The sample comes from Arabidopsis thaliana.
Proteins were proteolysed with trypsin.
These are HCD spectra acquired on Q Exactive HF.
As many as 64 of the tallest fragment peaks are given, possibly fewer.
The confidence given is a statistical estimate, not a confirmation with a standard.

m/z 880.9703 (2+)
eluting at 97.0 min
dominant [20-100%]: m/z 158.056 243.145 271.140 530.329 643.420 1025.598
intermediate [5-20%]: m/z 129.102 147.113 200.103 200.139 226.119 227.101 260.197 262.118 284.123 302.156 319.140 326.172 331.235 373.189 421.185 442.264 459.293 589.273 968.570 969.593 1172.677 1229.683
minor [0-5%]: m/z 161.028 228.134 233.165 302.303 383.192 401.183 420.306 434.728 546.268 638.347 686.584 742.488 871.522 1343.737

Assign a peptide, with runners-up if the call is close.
{"[Carbamyl]-NIFNGFGPEVIAQALK": "high, 90%"}

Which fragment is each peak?
y1-H2O (129.102) | y1 (147.113) | b1 (158.056) | internal AQ (200.103) | internal PE (227.101) | a2 (243.145) | y2 (260.197) | internal FN (262.118) | b2 (271.140) | internal GPE (284.123) | internal FNG (319.140) | internal PEV (326.172) | y3 (331.235) | internal GPEV (383.192) | b3-NH3 (401.183) | y4-NH3 (442.264) | y4 (459.293) | y5 (530.329) | b5 (589.273) | internal PEVIAQ (638.347) | y6 (643.420) | y7 (742.488) | y8 (871.522) | y9 (968.570) | y10 (1025.598) | y11 (1172.677) | y12 (1229.683) | y13 (1343.737)

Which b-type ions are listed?
b1, b2 and b5.

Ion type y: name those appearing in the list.
y1, y2, y3, y4, y5, y6, y7, y8, y9, y10, y11, y12 and y13.

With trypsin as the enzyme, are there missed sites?
Missed sites: 0.